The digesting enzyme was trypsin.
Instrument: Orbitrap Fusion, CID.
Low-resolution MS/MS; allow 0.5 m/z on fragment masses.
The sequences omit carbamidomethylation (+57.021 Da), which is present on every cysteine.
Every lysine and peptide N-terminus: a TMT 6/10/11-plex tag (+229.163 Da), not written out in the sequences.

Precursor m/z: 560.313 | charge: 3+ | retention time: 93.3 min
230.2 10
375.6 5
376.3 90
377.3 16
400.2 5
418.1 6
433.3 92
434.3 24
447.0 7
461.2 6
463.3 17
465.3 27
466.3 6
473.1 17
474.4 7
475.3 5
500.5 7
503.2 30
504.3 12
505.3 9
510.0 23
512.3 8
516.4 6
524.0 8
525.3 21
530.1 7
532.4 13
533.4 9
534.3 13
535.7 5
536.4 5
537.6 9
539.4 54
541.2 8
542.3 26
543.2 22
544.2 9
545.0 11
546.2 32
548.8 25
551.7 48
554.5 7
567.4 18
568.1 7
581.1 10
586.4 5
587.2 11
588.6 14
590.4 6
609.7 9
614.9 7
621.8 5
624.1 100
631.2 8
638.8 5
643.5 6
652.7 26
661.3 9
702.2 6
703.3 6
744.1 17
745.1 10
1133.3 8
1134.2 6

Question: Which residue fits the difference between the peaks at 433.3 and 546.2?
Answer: A gap of 112.9 fits leucine or isoleucine (L/I), residue mass 113.1.

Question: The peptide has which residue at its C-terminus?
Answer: K = lysine.

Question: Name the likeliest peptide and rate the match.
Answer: CIPPSYADLGK (prob. 99%)

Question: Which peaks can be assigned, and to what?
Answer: 376.3: y1+; 433.3: y2+; 546.2: y3+; 661.3: y4+; 503.2: b2+; 474.4: b6++; 510.0: b7++; 567.4: b8++; 624.1: b9++; 652.7: b10++; 465.3: b6-H2O++; 614.9: b9-H2O++; 554.5: precursor-H2O+++; 377.3: y1+ 13C; 434.3: y2+ 13C; 504.3: b2+ 13C